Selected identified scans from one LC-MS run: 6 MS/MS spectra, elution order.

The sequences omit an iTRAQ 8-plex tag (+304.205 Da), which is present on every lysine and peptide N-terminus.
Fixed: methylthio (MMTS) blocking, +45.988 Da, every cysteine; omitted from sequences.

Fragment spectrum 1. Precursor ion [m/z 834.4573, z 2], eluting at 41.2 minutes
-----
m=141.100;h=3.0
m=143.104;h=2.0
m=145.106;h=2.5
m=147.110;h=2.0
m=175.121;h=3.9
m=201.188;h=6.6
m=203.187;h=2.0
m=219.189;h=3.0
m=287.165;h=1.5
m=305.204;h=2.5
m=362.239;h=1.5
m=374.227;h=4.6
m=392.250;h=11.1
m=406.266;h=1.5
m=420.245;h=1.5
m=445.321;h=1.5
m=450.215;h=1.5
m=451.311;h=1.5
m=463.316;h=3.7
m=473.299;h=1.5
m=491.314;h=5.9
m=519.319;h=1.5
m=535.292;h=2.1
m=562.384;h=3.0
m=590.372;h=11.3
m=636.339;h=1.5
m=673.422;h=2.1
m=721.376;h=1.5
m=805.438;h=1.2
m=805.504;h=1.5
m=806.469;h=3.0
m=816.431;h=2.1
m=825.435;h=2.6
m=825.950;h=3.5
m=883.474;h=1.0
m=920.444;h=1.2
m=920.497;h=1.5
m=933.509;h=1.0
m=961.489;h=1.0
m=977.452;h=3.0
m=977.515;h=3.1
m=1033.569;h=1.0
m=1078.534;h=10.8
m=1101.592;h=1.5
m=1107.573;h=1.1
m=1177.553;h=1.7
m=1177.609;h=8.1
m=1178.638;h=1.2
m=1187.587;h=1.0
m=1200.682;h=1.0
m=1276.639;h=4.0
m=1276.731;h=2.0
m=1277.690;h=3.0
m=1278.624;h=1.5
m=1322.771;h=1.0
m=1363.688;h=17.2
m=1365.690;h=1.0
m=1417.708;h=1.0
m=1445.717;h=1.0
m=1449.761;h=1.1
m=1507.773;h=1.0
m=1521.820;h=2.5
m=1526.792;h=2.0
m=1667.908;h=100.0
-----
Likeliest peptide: SVVTGGVQSVMGSR (probable, 90%)
Modified residues: only the fixed ones
Chemical formula: C62[13C]7H122N21[15N]O23S
Share of listed intensity explained: 61%
Bonds covered: 6 of 13
Taxon: Homo sapiens
Precursor neutral mass: 1666.900 Da
Peak labels:
-----
m=141.100;h=3.0 (?)
m=143.104;h=2.0 (?)
m=145.106;h=2.5 (?)
m=147.110;h=2.0 (?)
m=175.121;h=3.9 (y1)
m=201.188;h=6.6 (?)
m=203.187;h=2.0 (?)
m=219.189;h=3.0 (?)
m=287.165;h=1.5 (?)
m=305.204;h=2.5 (?)
m=362.239;h=1.5 (?)
m=374.227;h=4.6 (?)
m=392.250;h=11.1 (b1)
m=406.266;h=1.5 (?)
m=420.245;h=1.5 (?)
m=445.321;h=1.5 (?)
m=450.215;h=1.5 (y4)
m=451.311;h=1.5 (?)
m=463.316;h=3.7 (a2)
m=473.299;h=1.5 (b2-H2O)
m=491.314;h=5.9 (b2)
m=519.319;h=1.5 (?)
m=535.292;h=2.1 (?)
m=562.384;h=3.0 (a3)
m=590.372;h=11.3 (b3)
m=636.339;h=1.5 (?)
m=673.422;h=2.1 (b4-H2O)
m=721.376;h=1.5 (?)
m=805.438;h=1.2 (?)
m=805.504;h=1.5 (?)
m=806.469;h=3.0 (?)
m=816.431;h=2.1 (?)
m=825.435;h=2.6 (p-H2O(2+))
m=825.950;h=3.5 (p-NH3(2+))
m=883.474;h=1.0 (?)
m=920.444;h=1.2 (y9)
m=920.497;h=1.5 (?)
m=933.509;h=1.0 (?)
m=961.489;h=1.0 (?)
m=977.452;h=3.0 (?)
m=977.515;h=3.1 (?)
m=1033.569;h=1.0 (?)
m=1078.534;h=10.8 (y11)
m=1101.592;h=1.5 (?)
m=1107.573;h=1.1 (?)
m=1177.553;h=1.7 (?)
m=1177.609;h=8.1 (y12)
m=1178.638;h=1.2 (?)
m=1187.587;h=1.0 (?)
m=1200.682;h=1.0 (b10-H2O)
m=1276.639;h=4.0 (?)
m=1276.731;h=2.0 (?)
m=1277.690;h=3.0 (?)
m=1278.624;h=1.5 (?)
m=1322.771;h=1.0 (?)
m=1363.688;h=17.2 (?)
m=1365.690;h=1.0 (?)
m=1417.708;h=1.0 (?)
m=1445.717;h=1.0 (?)
m=1449.761;h=1.1 (?)
m=1507.773;h=1.0 (?)
m=1521.820;h=2.5 (?)
m=1526.792;h=2.0 (?)
m=1667.908;h=100.0 (p)
-----

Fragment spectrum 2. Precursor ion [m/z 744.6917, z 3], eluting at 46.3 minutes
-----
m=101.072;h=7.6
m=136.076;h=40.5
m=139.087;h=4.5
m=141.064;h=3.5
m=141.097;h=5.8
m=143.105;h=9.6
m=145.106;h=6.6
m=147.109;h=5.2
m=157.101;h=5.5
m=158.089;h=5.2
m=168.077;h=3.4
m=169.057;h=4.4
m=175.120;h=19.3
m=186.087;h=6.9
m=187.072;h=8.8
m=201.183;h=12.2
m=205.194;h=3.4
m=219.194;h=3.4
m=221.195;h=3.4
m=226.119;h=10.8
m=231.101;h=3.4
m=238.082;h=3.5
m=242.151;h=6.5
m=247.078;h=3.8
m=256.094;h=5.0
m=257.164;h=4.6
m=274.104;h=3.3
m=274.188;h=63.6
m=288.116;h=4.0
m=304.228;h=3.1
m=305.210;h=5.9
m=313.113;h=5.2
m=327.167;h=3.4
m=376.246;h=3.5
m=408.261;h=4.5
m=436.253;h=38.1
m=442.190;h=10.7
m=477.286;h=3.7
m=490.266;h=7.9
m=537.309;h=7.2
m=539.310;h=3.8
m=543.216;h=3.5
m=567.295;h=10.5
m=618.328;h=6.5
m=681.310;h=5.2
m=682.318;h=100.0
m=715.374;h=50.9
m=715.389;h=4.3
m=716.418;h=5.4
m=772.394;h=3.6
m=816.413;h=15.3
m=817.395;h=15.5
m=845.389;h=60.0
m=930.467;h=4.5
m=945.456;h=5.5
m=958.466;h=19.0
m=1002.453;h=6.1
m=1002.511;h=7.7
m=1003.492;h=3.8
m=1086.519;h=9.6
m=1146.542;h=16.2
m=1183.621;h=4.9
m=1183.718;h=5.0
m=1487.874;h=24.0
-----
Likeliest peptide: MMDYLQGSGETPQTDVR (confident, 99%)
Modified residues: only the fixed ones
Chemical formula: C86[13C]7H150N25[15N]O33S2
Share of listed intensity explained: 73%
Bonds covered: 13 of 16
Taxon: Homo sapiens
Precursor neutral mass: 2231.053 Da
Peak labels:
-----
m=101.072;h=7.6 (Q immonium)
m=136.076;h=40.5 (Y immonium)
m=139.087;h=4.5 (?)
m=141.064;h=3.5 (?)
m=141.097;h=5.8 (?)
m=143.105;h=9.6 (?)
m=145.106;h=6.6 (?)
m=147.109;h=5.2 (?)
m=157.101;h=5.5 (?)
m=158.089;h=5.2 (y1-NH3)
m=168.077;h=3.4 (?)
m=169.057;h=4.4 (?)
m=175.120;h=19.3 (y1)
m=186.087;h=6.9 (int QG)
m=187.072;h=8.8 (int GE)
m=201.183;h=12.2 (?)
m=205.194;h=3.4 (?)
m=219.194;h=3.4 (?)
m=221.195;h=3.4 (?)
m=226.119;h=10.8 (int PQ)
m=231.101;h=3.4 (?)
m=238.082;h=3.5 (?)
m=242.151;h=6.5 (int LQ)
m=247.078;h=3.8 (?)
m=256.094;h=5.0 (int SGE-H2O)
m=257.164;h=4.6 (y2-NH3)
m=274.104;h=3.3 (int SGE)
m=274.188;h=63.6 (y2)
m=288.116;h=4.0 (?)
m=304.228;h=3.1 (?)
m=305.210;h=5.9 (?)
m=313.113;h=5.2 (?)
m=327.167;h=3.4 (int TPQ)
m=376.246;h=3.5 (?)
m=408.261;h=4.5 (a1)
m=436.253;h=38.1 (b1)
m=442.190;h=10.7 (?)
m=477.286;h=3.7 (?)
m=490.266;h=7.9 (y4)
m=537.309;h=7.2 (?)
m=539.310;h=3.8 (?)
m=543.216;h=3.5 (?)
m=567.295;h=10.5 (b2)
m=618.328;h=6.5 (y5)
m=681.310;h=5.2 (?)
m=682.318;h=100.0 (b3)
m=715.374;h=50.9 (y6)
m=715.389;h=4.3 (?)
m=716.418;h=5.4 (?)
m=772.394;h=3.6 (?)
m=816.413;h=15.3 (y7)
m=817.395;h=15.5 (a4)
m=845.389;h=60.0 (b4)
m=930.467;h=4.5 (?)
m=945.456;h=5.5 (y8)
m=958.466;h=19.0 (b5)
m=1002.453;h=6.1 (?)
m=1002.511;h=7.7 (?)
m=1003.492;h=3.8 (?)
m=1086.519;h=9.6 (b6)
m=1146.542;h=16.2 (y11)
m=1183.621;h=4.9 (?)
m=1183.718;h=5.0 (?)
m=1487.874;h=24.0 (?)
-----

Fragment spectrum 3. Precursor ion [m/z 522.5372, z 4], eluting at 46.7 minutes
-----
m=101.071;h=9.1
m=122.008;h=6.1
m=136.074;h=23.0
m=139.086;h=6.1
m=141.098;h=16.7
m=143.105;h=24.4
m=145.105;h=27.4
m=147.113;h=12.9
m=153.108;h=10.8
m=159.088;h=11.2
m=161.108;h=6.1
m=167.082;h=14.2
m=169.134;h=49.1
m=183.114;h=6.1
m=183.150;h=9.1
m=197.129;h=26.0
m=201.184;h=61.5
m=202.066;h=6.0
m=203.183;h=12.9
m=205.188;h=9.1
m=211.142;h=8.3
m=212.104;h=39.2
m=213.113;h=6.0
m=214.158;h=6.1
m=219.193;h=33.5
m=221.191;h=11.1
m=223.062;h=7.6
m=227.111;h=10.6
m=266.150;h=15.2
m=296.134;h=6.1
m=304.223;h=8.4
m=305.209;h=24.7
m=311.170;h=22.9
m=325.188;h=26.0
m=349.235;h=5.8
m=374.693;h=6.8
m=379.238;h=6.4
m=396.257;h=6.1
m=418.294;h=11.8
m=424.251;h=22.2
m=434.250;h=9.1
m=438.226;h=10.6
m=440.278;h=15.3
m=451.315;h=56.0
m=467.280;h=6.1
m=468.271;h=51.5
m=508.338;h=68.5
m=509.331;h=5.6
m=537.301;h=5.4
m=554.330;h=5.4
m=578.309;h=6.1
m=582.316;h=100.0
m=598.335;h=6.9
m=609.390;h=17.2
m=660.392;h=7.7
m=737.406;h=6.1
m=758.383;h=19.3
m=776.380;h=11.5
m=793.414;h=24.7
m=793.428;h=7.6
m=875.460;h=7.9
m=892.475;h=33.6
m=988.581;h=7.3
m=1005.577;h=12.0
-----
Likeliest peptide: YNPNVLPVQCTGK (confident, 99%)
Modified residues: only the fixed ones
Chemical formula: C78[13C]14H151N23[15N]2O25S2
Share of listed intensity explained: 49%
Bonds covered: 9 of 12
Taxon: Homo sapiens
Precursor neutral mass: 2086.120 Da
Peak labels:
-----
m=101.071;h=9.1 (Q immonium)
m=122.008;h=6.1 (?)
m=136.074;h=23.0 (Y immonium)
m=139.086;h=6.1 (?)
m=141.098;h=16.7 (?)
m=143.105;h=24.4 (?)
m=145.105;h=27.4 (?)
m=147.113;h=12.9 (?)
m=153.108;h=10.8 (?)
m=159.088;h=11.2 (?)
m=161.108;h=6.1 (?)
m=167.082;h=14.2 (?)
m=169.134;h=49.1 (?)
m=183.114;h=6.1 (?)
m=183.150;h=9.1 (?)
m=197.129;h=26.0 (?)
m=201.184;h=61.5 (?)
m=202.066;h=6.0 (?)
m=203.183;h=12.9 (?)
m=205.188;h=9.1 (?)
m=211.142;h=8.3 (?)
m=212.104;h=39.2 (?)
m=213.113;h=6.0 (?)
m=214.158;h=6.1 (?)
m=219.193;h=33.5 (?)
m=221.191;h=11.1 (?)
m=223.062;h=7.6 (?)
m=227.111;h=10.6 (?)
m=266.150;h=15.2 (?)
m=296.134;h=6.1 (?)
m=304.223;h=8.4 (?)
m=305.209;h=24.7 (whole tag)
m=311.170;h=22.9 (int PNV)
m=325.188;h=26.0 (int PVQ)
m=349.235;h=5.8 (?)
m=374.693;h=6.8 (?)
m=379.238;h=6.4 (?)
m=396.257;h=6.1 (?)
m=418.294;h=11.8 (?)
m=424.251;h=22.2 (int PNVL)
m=434.250;h=9.1 (?)
m=438.226;h=10.6 (?)
m=440.278;h=15.3 (a1)
m=451.315;h=56.0 (y1)
m=467.280;h=6.1 (?)
m=468.271;h=51.5 (b1)
m=508.338;h=68.5 (y2)
m=509.331;h=5.6 (?)
m=537.301;h=5.4 (?)
m=554.330;h=5.4 (a2)
m=578.309;h=6.1 (?)
m=582.316;h=100.0 (b2)
m=598.335;h=6.9 (y8(2+))
m=609.390;h=17.2 (y3)
m=660.392;h=7.7 (?)
m=737.406;h=6.1 (?)
m=758.383;h=19.3 (y4)
m=776.380;h=11.5 (b4-NH3)
m=793.414;h=24.7 (b4)
m=793.428;h=7.6 (?)
m=875.460;h=7.9 (b5-NH3)
m=892.475;h=33.6 (b5)
m=988.581;h=7.3 (?)
m=1005.577;h=12.0 (b6)
-----

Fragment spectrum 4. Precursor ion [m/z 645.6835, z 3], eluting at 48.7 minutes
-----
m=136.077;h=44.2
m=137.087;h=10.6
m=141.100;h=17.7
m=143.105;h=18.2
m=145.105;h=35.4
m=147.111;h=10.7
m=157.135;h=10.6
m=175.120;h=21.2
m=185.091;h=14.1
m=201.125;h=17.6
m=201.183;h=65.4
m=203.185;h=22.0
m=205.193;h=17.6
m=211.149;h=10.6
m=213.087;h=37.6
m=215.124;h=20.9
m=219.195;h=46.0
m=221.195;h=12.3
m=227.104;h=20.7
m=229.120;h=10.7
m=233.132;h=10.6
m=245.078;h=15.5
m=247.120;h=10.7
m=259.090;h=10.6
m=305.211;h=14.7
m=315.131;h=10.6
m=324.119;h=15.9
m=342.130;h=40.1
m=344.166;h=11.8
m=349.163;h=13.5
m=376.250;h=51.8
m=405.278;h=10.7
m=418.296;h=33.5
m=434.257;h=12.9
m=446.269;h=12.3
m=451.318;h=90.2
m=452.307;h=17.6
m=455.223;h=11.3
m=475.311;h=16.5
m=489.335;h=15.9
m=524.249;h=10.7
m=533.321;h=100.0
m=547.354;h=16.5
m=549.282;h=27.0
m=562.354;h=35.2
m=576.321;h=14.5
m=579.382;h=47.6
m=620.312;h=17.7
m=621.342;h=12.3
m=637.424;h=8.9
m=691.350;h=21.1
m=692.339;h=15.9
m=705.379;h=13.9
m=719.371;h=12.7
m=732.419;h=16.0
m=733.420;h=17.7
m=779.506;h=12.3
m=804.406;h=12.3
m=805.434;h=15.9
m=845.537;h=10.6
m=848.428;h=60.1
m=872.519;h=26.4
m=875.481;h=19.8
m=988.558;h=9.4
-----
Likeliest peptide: EDAVEVLAIDNTSVR (probable, 90%)
Modified residues: only the fixed ones
Chemical formula: C75[13C]7H139N22[15N]O30
Share of listed intensity explained: 15%
Bonds covered: 9 of 14
Taxon: Homo sapiens
Precursor neutral mass: 1934.029 Da
Peak labels:
-----
m=136.077;h=44.2 (?)
m=137.087;h=10.6 (?)
m=141.100;h=17.7 (?)
m=143.105;h=18.2 (?)
m=145.105;h=35.4 (?)
m=147.111;h=10.7 (?)
m=157.135;h=10.6 (?)
m=175.120;h=21.2 (y1)
m=185.091;h=14.1 (?)
m=201.125;h=17.6 (?)
m=201.183;h=65.4 (?)
m=203.185;h=22.0 (?)
m=205.193;h=17.6 (?)
m=211.149;h=10.6 (?)
m=213.087;h=37.6 (?)
m=215.124;h=20.9 (?)
m=219.195;h=46.0 (?)
m=221.195;h=12.3 (?)
m=227.104;h=20.7 (?)
m=229.120;h=10.7 (?)
m=233.132;h=10.6 (?)
m=245.078;h=15.5 (?)
m=247.120;h=10.7 (?)
m=259.090;h=10.6 (?)
m=305.211;h=14.7 (whole tag)
m=315.131;h=10.6 (?)
m=324.119;h=15.9 (?)
m=342.130;h=40.1 (?)
m=344.166;h=11.8 (?)
m=349.163;h=13.5 (?)
m=376.250;h=51.8 (?)
m=405.278;h=10.7 (?)
m=418.296;h=33.5 (?)
m=434.257;h=12.9 (b1)
m=446.269;h=12.3 (?)
m=451.318;h=90.2 (?)
m=452.307;h=17.6 (?)
m=455.223;h=11.3 (?)
m=475.311;h=16.5 (?)
m=489.335;h=15.9 (?)
m=524.249;h=10.7 (?)
m=533.321;h=100.0 (?)
m=547.354;h=16.5 (?)
m=549.282;h=27.0 (b2)
m=562.354;h=35.2 (?)
m=576.321;h=14.5 (y5)
m=579.382;h=47.6 (?)
m=620.312;h=17.7 (b3)
m=621.342;h=12.3 (?)
m=637.424;h=8.9 (?)
m=691.350;h=21.1 (y6)
m=692.339;h=15.9 (?)
m=705.379;h=13.9 (?)
m=719.371;h=12.7 (?)
m=732.419;h=16.0 (?)
m=733.420;h=17.7 (?)
m=779.506;h=12.3 (?)
m=804.406;h=12.3 (y7)
m=805.434;h=15.9 (?)
m=845.537;h=10.6 (?)
m=848.428;h=60.1 (b5)
m=872.519;h=26.4 (?)
m=875.481;h=19.8 (?)
m=988.558;h=9.4 (y9)
-----

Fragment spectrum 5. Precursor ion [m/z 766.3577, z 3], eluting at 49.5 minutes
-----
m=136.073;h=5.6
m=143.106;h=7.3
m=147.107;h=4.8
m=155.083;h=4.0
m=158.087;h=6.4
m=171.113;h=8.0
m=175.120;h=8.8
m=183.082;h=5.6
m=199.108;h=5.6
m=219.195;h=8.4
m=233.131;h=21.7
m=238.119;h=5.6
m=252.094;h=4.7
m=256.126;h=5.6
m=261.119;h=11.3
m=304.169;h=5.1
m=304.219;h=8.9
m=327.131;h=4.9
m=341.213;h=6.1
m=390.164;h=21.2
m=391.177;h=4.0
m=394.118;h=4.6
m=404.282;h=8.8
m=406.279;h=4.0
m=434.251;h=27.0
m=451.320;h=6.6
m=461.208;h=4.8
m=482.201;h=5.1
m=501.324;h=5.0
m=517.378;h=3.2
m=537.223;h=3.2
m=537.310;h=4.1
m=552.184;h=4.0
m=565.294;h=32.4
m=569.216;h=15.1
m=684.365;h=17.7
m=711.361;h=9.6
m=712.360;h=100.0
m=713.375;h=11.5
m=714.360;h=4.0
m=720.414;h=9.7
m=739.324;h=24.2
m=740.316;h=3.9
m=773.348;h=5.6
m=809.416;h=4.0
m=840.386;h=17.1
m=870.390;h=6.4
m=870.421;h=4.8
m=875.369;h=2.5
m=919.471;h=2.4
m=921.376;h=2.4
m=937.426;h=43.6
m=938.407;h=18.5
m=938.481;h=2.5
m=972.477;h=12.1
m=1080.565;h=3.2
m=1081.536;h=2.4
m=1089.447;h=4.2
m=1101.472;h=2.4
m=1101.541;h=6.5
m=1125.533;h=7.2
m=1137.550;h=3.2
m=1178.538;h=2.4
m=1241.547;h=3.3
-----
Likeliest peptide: EMFPYEASTPTGISASCR (confident, 99%)
Modified residues: only the fixed ones
Chemical formula: C91[13C]7H153N24[15N]O32S3
Share of listed intensity explained: 58%
Bonds covered: 11 of 17
Taxon: Homo sapiens
Precursor neutral mass: 2296.051 Da
Peak labels:
-----
m=136.073;h=5.6 (Y immonium)
m=143.106;h=7.3 (?)
m=147.107;h=4.8 (?)
m=155.083;h=4.0 (?)
m=158.087;h=6.4 (?)
m=171.113;h=8.0 (int GI)
m=175.120;h=8.8 (y1)
m=183.082;h=5.6 (?)
m=199.108;h=5.6 (int TP)
m=219.195;h=8.4 (?)
m=233.131;h=21.7 (?)
m=238.119;h=5.6 (?)
m=252.094;h=4.7 (?)
m=256.126;h=5.6 (?)
m=261.119;h=11.3 (?)
m=304.169;h=5.1 (?)
m=304.219;h=8.9 (?)
m=327.131;h=4.9 (?)
m=341.213;h=6.1 (?)
m=390.164;h=21.2 (int PYE)
m=391.177;h=4.0 (?)
m=394.118;h=4.6 (y3-NH3)
m=404.282;h=8.8 (?)
m=406.279;h=4.0 (?)
m=434.251;h=27.0 (b1)
m=451.320;h=6.6 (?)
m=461.208;h=4.8 (?)
m=482.201;h=5.1 (?)
m=501.324;h=5.0 (?)
m=517.378;h=3.2 (?)
m=537.223;h=3.2 (?)
m=537.310;h=4.1 (a2)
m=552.184;h=4.0 (y5-NH3)
m=565.294;h=32.4 (b2)
m=569.216;h=15.1 (y5)
m=684.365;h=17.7 (a3)
m=711.361;h=9.6 (?)
m=712.360;h=100.0 (b3)
m=713.375;h=11.5 (?)
m=714.360;h=4.0 (?)
m=720.414;h=9.7 (?)
m=739.324;h=24.2 (y7)
m=740.316;h=3.9 (?)
m=773.348;h=5.6 (?)
m=809.416;h=4.0 (b4)
m=840.386;h=17.1 (y8)
m=870.390;h=6.4 (?)
m=870.421;h=4.8 (?)
m=875.369;h=2.5 (?)
m=919.471;h=2.4 (?)
m=921.376;h=2.4 (?)
m=937.426;h=43.6 (y9)
m=938.407;h=18.5 (?)
m=938.481;h=2.5 (?)
m=972.477;h=12.1 (b5)
m=1080.565;h=3.2 (?)
m=1081.536;h=2.4 (?)
m=1089.447;h=4.2 (?)
m=1101.472;h=2.4 (?)
m=1101.541;h=6.5 (b6)
m=1125.533;h=7.2 (?)
m=1137.550;h=3.2 (?)
m=1178.538;h=2.4 (y12-H2O)
m=1241.547;h=3.3 (?)
-----

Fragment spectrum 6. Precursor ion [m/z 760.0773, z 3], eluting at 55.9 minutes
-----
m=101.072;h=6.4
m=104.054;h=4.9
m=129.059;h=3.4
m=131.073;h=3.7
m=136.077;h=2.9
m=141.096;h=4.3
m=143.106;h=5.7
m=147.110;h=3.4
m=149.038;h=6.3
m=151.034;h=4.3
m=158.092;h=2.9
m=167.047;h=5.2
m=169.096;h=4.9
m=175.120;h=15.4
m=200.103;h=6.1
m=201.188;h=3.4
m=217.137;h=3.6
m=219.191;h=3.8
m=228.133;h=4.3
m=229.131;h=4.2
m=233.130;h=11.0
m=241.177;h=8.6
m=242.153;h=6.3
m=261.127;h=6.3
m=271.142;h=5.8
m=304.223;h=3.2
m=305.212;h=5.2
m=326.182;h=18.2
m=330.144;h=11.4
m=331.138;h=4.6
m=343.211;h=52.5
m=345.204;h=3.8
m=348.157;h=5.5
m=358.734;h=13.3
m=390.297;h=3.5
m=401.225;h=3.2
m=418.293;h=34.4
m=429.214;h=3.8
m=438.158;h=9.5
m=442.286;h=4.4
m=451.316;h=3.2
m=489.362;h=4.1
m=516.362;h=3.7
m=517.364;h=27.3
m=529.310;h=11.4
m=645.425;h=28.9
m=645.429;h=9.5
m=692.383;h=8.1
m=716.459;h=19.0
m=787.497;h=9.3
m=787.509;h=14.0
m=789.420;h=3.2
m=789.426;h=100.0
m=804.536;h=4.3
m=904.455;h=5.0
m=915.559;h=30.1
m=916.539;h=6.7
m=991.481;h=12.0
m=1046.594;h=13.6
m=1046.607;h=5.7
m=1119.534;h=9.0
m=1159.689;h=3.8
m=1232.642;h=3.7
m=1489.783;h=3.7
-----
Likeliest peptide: LVQAAQMLQSDPYSVPAR (confident, 99%)
Modified residues: only the fixed ones
Chemical formula: C93[13C]7H164N27[15N]O30S
Share of listed intensity explained: 74%
Bonds covered: 16 of 17
Taxon: Homo sapiens
Precursor neutral mass: 2277.210 Da
Peak labels:
-----
m=101.072;h=6.4 (Q immonium)
m=104.054;h=4.9 (M immonium)
m=129.059;h=3.4 (?)
m=131.073;h=3.7 (?)
m=136.077;h=2.9 (Y immonium)
m=141.096;h=4.3 (?)
m=143.106;h=5.7 (?)
m=147.110;h=3.4 (?)
m=149.038;h=6.3 (?)
m=151.034;h=4.3 (?)
m=158.092;h=2.9 (y1-NH3)
m=167.047;h=5.2 (?)
m=169.096;h=4.9 (int PA)
m=175.120;h=15.4 (y1)
m=200.103;h=6.1 (int QA)
m=201.188;h=3.4 (?)
m=217.137;h=3.6 (?)
m=219.191;h=3.8 (?)
m=228.133;h=4.3 (int VQ)
m=229.131;h=4.2 (y2-NH3)
m=233.130;h=11.0 (?)
m=241.177;h=8.6 (?)
m=242.153;h=6.3 (?)
m=261.127;h=6.3 (?)
m=271.142;h=5.8 (int QAA)
m=304.223;h=3.2 (?)
m=305.212;h=5.2 (whole tag)
m=326.182;h=18.2 (y3-NH3)
m=330.144;h=11.4 (int PYS-H2O)
m=331.138;h=4.6 (?)
m=343.211;h=52.5 (y3)
m=345.204;h=3.8 (?)
m=348.157;h=5.5 (int PYS)
m=358.734;h=13.3 (?)
m=390.297;h=3.5 (a1)
m=401.225;h=3.2 (?)
m=418.293;h=34.4 (b1)
m=429.214;h=3.8 (?)
m=438.158;h=9.5 (?)
m=442.286;h=4.4 (y4)
m=451.316;h=3.2 (?)
m=489.362;h=4.1 (a2)
m=516.362;h=3.7 (?)
m=517.364;h=27.3 (b2)
m=529.310;h=11.4 (y5)
m=645.425;h=28.9 (b3)
m=645.429;h=9.5 (?)
m=692.383;h=8.1 (y6)
m=716.459;h=19.0 (b4)
m=787.497;h=9.3 (b5)
m=787.509;h=14.0 (?)
m=789.420;h=3.2 (?)
m=789.426;h=100.0 (y7)
m=804.536;h=4.3 (?)
m=904.455;h=5.0 (y8)
m=915.559;h=30.1 (b6)
m=916.539;h=6.7 (?)
m=991.481;h=12.0 (y9)
m=1046.594;h=13.6 (b7)
m=1046.607;h=5.7 (?)
m=1119.534;h=9.0 (y10)
m=1159.689;h=3.8 (b8)
m=1232.642;h=3.7 (y11)
m=1489.783;h=3.7 (b11)
-----

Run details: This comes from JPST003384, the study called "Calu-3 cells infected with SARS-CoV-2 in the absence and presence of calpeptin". Material from Homo sapiens was analysed. Sample conditions: strain: Calu-3; material: cells. Proteolysis: trypsin. Instrument = TripleTOF 5600.